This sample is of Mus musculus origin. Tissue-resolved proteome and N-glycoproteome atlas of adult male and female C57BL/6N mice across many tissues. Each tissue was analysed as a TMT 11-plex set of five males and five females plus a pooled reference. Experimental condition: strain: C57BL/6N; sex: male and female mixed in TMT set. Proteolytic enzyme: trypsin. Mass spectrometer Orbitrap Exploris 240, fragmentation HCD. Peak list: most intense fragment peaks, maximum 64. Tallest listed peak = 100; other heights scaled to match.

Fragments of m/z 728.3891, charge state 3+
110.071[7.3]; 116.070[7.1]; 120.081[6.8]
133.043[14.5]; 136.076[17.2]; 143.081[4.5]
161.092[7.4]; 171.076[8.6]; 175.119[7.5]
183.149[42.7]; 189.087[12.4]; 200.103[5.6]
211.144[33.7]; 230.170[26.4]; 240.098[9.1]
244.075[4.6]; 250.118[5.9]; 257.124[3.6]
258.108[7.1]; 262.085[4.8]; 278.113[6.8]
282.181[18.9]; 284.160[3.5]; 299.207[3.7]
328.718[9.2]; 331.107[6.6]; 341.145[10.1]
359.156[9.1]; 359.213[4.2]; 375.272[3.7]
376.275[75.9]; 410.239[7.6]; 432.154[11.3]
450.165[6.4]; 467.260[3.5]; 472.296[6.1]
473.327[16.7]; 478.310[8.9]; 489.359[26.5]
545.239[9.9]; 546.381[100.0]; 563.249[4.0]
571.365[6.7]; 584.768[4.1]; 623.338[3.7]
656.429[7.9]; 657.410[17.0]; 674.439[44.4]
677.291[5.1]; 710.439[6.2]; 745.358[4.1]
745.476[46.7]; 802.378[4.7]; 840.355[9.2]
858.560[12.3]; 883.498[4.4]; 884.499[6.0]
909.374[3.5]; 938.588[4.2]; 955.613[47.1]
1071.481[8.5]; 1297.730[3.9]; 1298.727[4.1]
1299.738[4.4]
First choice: STC(cam)TINYSTSLPLAQGIK(tmt)
Estimated probability: 99%
Formula: C92[13C]4H160N23[15N]O31S
Explained intensity: 79%
Bond coverage: 12 of 17
Protein match: Alpha-aminoadipic semialdehyde dehydrogenase (Aldh7a1, Q9DBF1)
Location: 520-537
Taxon: Mus musculus
Measured neutral mass: 2182.145 Da
Order not fixed by the main ion series: S1-T2, C3-T4, S8-L11
Peak identities: {"133.04": "imm C(cam)", "136.08": "imm Y", "161.09": "a2", "171.08": "b2-H2O", "183.15": "int LP-CO", "189.09": "b2", "200.10": "int AQ", "211.14": "int LP", "230.17": "intact tag", "244.08": "int TC(cam)-H2O", "250.12": "int NY-CO", "257.12": "int AQG", "262.09": "int TC(cam)", "278.11": "int NY", "282.18": "int PLA", "331.11": "b3-H2O", "376.28": "y1", "410.24": "int PLAQ", "432.15": "b4-H2O", "450.17": "b4", "467.26": "int PLAQG", "478.31": "y7++", "489.36": "y2", "545.24": "b5-H2O", "546.38": "y3", "563.25": "b5", "656.43": "y4-H2O", "657.41": "y4-NH3", "674.44": "y4", "677.29": "b6", "745.48": "y5", "840.36": "b7", "858.56": "y6", "909.37": "b8-H2O", "938.59": "y7-NH3", "955.61": "y7"}